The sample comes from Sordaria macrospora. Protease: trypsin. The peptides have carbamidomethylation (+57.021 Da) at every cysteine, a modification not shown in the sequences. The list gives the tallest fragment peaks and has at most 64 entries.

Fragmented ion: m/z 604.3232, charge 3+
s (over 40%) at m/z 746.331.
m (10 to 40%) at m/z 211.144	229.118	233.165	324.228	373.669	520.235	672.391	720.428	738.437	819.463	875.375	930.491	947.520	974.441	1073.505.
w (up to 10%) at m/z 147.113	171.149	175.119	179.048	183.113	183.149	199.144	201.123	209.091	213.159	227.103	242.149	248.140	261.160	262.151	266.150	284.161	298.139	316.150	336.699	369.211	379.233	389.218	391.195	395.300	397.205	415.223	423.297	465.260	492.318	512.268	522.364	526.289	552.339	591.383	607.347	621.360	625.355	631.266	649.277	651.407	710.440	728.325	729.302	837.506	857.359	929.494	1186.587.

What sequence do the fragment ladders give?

The precursor at m/z 604.3232 with charge 3+ has a neutral mass of 1809.948 Da.

For the y series, read from the C-terminus and start from water plus a proton (19.018):
y1 175.119: +156.101 = R
y2 262.151: +87.032 = S
y3 391.195: +129.044 = E
y4 520.235: +129.040 = E
y5 649.277: +129.042 = E
y6 746.331: +97.054 = P
y7 875.375: +129.044 = E
y8 974.441: +99.066 = V
y9 1073.505: +99.064 = V
y10 1186.587: +113.082 = L/I
Gap between the last y ion and the whole peptide (MH+): 624.37 = unidentified residues

Here is the b series, read from the N-terminus and starting from a proton (1.007):
b2 229.118: +228.111 = perhaps D + L/I, or E + V, or M + P (order unknown)
b3 316.150: +87.032 = S
b5 512.268: +196.118 = perhaps P + V (order unknown)
b6 625.355: +113.087 = L/I
b7 738.437: +113.082 = L/I
b8 837.506: +99.069 = V

Partial sequence: {228.111}S{196.118}LLVVEPEEESR. L = Leu or Ile.

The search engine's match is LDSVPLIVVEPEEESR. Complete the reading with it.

228.111: LD, 228.111 by calculation
196.118: VP, 196.121 by calculation
Peptide mass: 1809.936 Da (calculated).

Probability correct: 90%
Peak assignments: 175.119 = y1; 262.151 = y2; 391.195 = y3; 520.235 = y4; 649.277 = y5; 746.331 = y6; 373.669 = y6^2; 875.375 = y7; 974.441 = y8; 1073.505 = y9; 1186.587 = y10; 229.118 = b2; 316.150 = b3; 512.268 = b5; 625.355 = b6; 738.437 = b7; 837.506 = b8; 631.266 = y5-H2O; 728.325 = y6-H2O; 729.302 = y6-NH3; 857.359 = y7-H2O; 298.139 = b3-H2O; 397.205 = b4-H2O; 607.347 = b6-H2O; 720.428 = b7-H2O; 201.123 = a2; 710.440 = a7; 171.149 = int(VV-CO); 183.149 = int(PL-CO); 199.144 = int(VV); 209.091 = int(EP-H2O); 211.144 = int(PL); 213.159 = int(IV); 227.103 = int(EP); 266.150 = int(SVP-H2O); 284.161 = int(SVP); 324.228 = int(PLI); 423.297 = int(VPLI); 522.364 = int(PLIVV); 651.407 = int(PLIVVE)